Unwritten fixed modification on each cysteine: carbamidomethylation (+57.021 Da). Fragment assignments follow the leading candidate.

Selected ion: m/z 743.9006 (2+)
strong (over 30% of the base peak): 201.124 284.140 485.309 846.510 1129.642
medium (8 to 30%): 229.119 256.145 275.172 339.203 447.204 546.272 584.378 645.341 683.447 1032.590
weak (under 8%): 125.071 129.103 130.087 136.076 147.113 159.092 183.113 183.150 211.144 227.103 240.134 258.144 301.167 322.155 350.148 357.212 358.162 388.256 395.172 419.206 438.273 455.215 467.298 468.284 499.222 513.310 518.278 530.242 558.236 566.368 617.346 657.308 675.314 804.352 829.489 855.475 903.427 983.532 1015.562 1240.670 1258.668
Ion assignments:
147.113 → y1
275.172 → y2
388.256 → y3
485.309 → y4
584.378 → y5
683.447 → y6
846.510 → y7
1032.590 → y8
1129.642 → y9
229.119 → b2
358.162 → b3
455.215 → b4
804.352 → b6
903.427 → b7
129.103 → y1-H2O
130.087 → y1-NH3
258.144 → y2-NH3
467.298 → y4-H2O
468.284 → y4-NH3
829.489 → y7-NH3
1015.562 → y8-NH3
1240.670 → y10-H2O
201.124 → a2
183.150 → int PL-CO
211.144 → int PL
227.103 → int EP
256.145 → int PW-CO
284.140 → int PW
322.155 → int WY-CO
339.203 → int PLQ
350.148 → int WY
438.273 → int VPLQ
447.204 → int PWY
546.272 → int PWYV
645.341 → int PWYVV
136.076 → imm Y
159.092 → imm W
Proposed peptide: DLEPWYVVPLQK (prob. 0.99)
Mods: none | Elemental formula: C72H107N15O19 | Monoisotopic mass: 1485.7868 Da | Intensity explained: 92% | Bonds covered: 10 of 11 | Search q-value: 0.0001 | Observed mass: 1485.787 Da | Order not shown by the fragments: D1-L2

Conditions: Species in the dataset: Spodoptera frugiperda and Trichoplusia ni. Sample details: strain: High Five; material: cells; extract: tryptic peptides, high pH reversed-phase prefractionated; method: MaxQuant Andromeda peak list, HCD FTMS. The enzyme used for digestion was trypsin. Multiply charged fragments may be listed at their singly charged m/z, since the data were charge-deconvoluted.